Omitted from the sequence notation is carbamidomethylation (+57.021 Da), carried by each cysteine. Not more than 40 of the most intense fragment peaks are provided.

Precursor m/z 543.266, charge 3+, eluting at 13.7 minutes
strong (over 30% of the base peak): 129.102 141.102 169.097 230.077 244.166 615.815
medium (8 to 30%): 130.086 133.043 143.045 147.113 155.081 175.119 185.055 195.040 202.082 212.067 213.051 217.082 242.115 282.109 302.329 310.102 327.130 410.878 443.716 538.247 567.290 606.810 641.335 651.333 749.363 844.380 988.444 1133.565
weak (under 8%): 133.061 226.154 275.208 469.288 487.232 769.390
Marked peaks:
  147.113 y1+
  275.208 y2+
  469.288 y4+
  1133.565 y10+
  567.290 y10++
  615.815 y11++
  651.333 y12++
  230.077 b2+
  327.130 b3+
  129.102 y1-H2O+
  130.086 y1-NH3+
  606.810 y11-H2O++
  212.067 b2-H2O+
  213.051 b2-NH3+
  310.102 b3-NH3+
  202.082 a2+
  141.102 internal PA-CO
  169.097 internal PA
  538.247 internal PPEVD
What it could be:
1. DNPAPPEVDSHGHKK | 0.99
Elemental formula: C69H106N22O24 | Share of listed intensity explained: 59% | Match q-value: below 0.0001

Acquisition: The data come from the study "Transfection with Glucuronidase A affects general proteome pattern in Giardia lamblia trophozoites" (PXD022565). The sample material stems from Giardia duodenalis assemblage B. Sample details: strain: WBC6; material: trophozoites; genotype: wild type (untransfected); medium: modified TYI-S-33. Protease: trypsin. How were the spectra acquired? On Q Exactive HF, using HCD.